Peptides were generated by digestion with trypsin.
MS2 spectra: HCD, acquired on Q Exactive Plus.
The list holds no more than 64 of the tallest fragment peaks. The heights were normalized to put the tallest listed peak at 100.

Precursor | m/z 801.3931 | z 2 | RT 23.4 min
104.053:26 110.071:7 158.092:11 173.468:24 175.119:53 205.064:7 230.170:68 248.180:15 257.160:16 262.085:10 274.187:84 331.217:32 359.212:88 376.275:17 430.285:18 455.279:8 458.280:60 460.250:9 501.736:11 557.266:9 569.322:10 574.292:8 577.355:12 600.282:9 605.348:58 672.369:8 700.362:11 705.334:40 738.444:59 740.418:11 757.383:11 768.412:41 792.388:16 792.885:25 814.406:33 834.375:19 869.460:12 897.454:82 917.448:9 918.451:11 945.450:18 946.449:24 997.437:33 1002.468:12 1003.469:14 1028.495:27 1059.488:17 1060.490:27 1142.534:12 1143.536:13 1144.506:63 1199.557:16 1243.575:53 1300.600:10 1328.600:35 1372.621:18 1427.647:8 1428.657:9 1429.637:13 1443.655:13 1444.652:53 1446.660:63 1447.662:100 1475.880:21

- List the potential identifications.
  [TMT6plex]-EVFYEMNGEVR
Confidence in the match: 0.99

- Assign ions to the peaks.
  175.119 → y1
274.187 → y2
460.250 → y4
574.292 → y5
705.334 → y6
834.375 → y7
997.437 → y8
1144.506 → y9
1243.575 → y10
359.212 → b1
458.280 → b2
605.348 → b3
768.412 → b4
897.454 → b5
1028.495 → b6
1142.534 → b7
1199.557 → b8
1328.600 → b9
158.092 → y1-17
257.160 → y2-17
557.266 → y5-17
331.217 → a1
430.285 → a2
577.355 → a3
740.418 → a4
869.460 → a5
1300.600 → a9
792.388 → parent-18^2
792.885 → parent-17^2
104.053 → imm M
230.170 → intact tag
1143.536 → b7 iso1
Probably co-isolated: [TMT6plex]-GPAGGMGGMGGM[Oxidation]GGMM (2+), giving b3 455.279, b5 569.322, b6 700.362, b7 757.383, b8 814.406, b9 945.450, b10 1002.468, b11 1059.488